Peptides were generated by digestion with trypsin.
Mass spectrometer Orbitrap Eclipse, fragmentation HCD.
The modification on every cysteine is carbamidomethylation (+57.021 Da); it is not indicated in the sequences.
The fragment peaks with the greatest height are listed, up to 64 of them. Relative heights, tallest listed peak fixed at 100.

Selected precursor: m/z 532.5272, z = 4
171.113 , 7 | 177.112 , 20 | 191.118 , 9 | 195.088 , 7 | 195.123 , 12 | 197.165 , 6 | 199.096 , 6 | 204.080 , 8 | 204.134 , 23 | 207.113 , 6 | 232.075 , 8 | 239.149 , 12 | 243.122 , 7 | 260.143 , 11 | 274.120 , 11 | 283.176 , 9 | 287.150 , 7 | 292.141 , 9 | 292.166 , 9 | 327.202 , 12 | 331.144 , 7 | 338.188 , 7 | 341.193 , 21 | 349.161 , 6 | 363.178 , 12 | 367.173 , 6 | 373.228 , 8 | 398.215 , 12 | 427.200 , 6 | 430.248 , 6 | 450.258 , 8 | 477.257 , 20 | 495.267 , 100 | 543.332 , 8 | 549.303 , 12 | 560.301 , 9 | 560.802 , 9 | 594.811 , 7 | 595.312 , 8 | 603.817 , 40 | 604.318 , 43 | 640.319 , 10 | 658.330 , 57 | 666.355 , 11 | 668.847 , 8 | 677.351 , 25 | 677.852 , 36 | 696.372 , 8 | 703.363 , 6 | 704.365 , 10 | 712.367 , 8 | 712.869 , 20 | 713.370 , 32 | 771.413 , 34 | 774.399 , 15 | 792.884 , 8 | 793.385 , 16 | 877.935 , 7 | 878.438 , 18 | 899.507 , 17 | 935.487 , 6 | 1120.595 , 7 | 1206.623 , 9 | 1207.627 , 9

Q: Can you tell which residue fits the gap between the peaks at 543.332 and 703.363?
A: Subtraction gives 160.031, which matches the residue mass of cysteine (C) with carbamidomethylation (160.031).

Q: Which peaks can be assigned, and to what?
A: {"y2": 204.134, "y3": 341.193, "y4": 398.215, "y5": 495.267, "y6": 658.330, "y7": 771.413, "y8": 899.507, "y8²⁺": 450.258, "y10²⁺": 560.301, "y11": 1206.623, "y11²⁺": 603.817, "y12²⁺": 677.351, "y13²⁺": 712.869, "y14²⁺": 792.884, "y16²⁺": 877.935, "b2": 260.143, "b3": 373.228, "b4": 430.248, "b5": 543.332, "b6": 703.363, "b7": 774.399, "y11-H2O²⁺": 594.811, "b4-NH3²⁺": 207.113, "internal-IG": 171.113, "internal-GH": 195.088, "internal-CA-CO": 204.080, "internal-CA": 232.075, "internal-LC": 274.120, "internal-PGH": 292.141, "internal-YK": 292.166, "internal-GLC": 331.144, "internal-PGHG": 349.161, "y10²⁺ M+1": 560.802, "y11-H2O²⁺ M+1": 595.312, "y11²⁺ M+1": 604.318, "y12²⁺ M+1": 677.852, "y13²⁺ M+1": 713.370, "y14²⁺ M+1": 793.385, "y11 M+1": 1207.627}

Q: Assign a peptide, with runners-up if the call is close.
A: MKIGLCAFSGYKIYPGHGK
Certainty: confident, 99%

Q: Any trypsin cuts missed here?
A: It contains 2, located after K2 and K12.

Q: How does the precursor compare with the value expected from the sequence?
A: Since the calculated m/z is 532.5274, the error works out to -0.4 ppm.